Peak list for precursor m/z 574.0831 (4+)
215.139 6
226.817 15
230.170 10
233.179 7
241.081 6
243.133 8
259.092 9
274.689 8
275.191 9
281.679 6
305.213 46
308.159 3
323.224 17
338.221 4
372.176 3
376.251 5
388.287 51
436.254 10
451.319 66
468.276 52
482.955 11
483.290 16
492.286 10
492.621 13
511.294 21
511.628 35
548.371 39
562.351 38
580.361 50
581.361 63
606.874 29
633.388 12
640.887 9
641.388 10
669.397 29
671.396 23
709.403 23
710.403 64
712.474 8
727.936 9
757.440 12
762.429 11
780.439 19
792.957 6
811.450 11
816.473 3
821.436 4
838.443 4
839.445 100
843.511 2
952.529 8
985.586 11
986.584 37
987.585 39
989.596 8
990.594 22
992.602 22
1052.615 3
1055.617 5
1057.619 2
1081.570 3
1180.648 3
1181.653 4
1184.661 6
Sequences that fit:
1) (+304.21)-YIEEIEK(+304.21)AEEK(+304.21)	99%
Mods: a TMTpro tag on the N-terminus, a TMTpro tag on K7 and a TMTpro tag on K11; Elemental formula: C85[13C]21H172N16[15N]6O32; Monoisotopic mass: 2292.3035 Da; Bond coverage: 10 of 10; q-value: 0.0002; From protein: Glycerol-3-phosphate transporter (glpT, Q6ML66); Location: 485-495; Organism: Bdellovibrio bacteriovorus; Residues whose order the peaks leave open: none
Assignments: 215.139: int. IE-CO; 241.081: int. EE-H2O; 243.133: int. IE; 259.092: int. EE; 281.679: y2-H2O++; 305.213: cleaved tag; 372.176: int. IEE; 451.319: y1+; 468.276: b1+; 562.351: y2-H2O+; 580.361: y2+; 581.361: b2+; 606.874: y5++; 633.388: int. EK(+304.21)A; 671.396: y6++; 709.403: y3+; 710.403: b3+; 727.936: y7++; 757.440: b7++; 762.429: y4-H2O+; 780.439: y4+; 792.957: b8++; 811.450: a4+; 821.436: b4-H2O+; 839.445: b4+; 952.529: b5+; 1081.570: b6+

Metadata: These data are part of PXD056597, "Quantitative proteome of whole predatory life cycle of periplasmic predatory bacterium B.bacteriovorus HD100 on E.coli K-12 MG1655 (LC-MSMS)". Taxonomy: Bdellovibrio bacteriovorus HD100. Sample conditions: strain: HD100 and K-12 MG1655; material: cell pellet; genotype: wild type; medium: Ca/HEPES buffer. Enzymatic digestion was performed using trypsin. The spectra were recorded on Orbitrap Fusion Lumos.